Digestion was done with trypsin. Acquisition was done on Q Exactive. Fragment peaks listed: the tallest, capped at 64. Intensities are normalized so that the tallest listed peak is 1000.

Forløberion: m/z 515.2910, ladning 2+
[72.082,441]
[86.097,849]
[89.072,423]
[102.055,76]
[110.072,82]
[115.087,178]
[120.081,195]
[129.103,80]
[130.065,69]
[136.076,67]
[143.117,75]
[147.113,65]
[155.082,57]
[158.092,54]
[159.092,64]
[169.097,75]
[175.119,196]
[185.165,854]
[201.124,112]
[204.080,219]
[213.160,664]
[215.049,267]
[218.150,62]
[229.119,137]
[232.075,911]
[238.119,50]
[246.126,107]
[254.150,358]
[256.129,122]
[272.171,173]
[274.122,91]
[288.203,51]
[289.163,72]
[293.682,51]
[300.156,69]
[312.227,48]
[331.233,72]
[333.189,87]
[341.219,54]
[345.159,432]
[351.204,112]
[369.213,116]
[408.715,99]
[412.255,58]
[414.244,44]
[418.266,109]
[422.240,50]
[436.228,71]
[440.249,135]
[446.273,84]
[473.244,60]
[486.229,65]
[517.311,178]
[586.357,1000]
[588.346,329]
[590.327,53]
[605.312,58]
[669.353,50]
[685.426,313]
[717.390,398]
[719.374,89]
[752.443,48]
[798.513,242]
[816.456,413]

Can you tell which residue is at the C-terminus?
The residue is lysine (K).

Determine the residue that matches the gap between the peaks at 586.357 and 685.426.
The observed gap, 99.069, agrees with the residue mass of valine (V), 99.068.

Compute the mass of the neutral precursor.
M = (m/z − 1.00728) × 2 = 1028.567 Da.

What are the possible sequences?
{"AC(+57.02)LVPASLAK": "99%"}

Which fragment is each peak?
| m/z | ion |
|---|---|
| 72.082 | immonium V |
| 86.097 | immonium L/I |
| 129.103 | y1-H2O |
| 147.113 | y1 |
| 201.124 | y2-NH3 |
| 204.080 | a2 |
| 218.150 | y2 |
| 232.075 | b2 |
| 238.119 | PAS-H2O internal |
| 256.129 | PAS internal |
| 293.682 | y6^2 |
| 331.233 | y3 |
| 345.159 | b3 |
| 369.213 | PASL internal |
| 418.266 | y4 |
| 440.249 | PASLA internal |
| 586.357 | y6 |
| 685.426 | y7 |
| 798.513 | y8 |
Probably mixed in: VLVEAAITGR/2 at m/z 514.81, with y1 175.119, b2 213.160, b3 312.227, y3 333.189, y4 446.273, y5 517.311, y6 588.346, y7 717.390, y8 816.456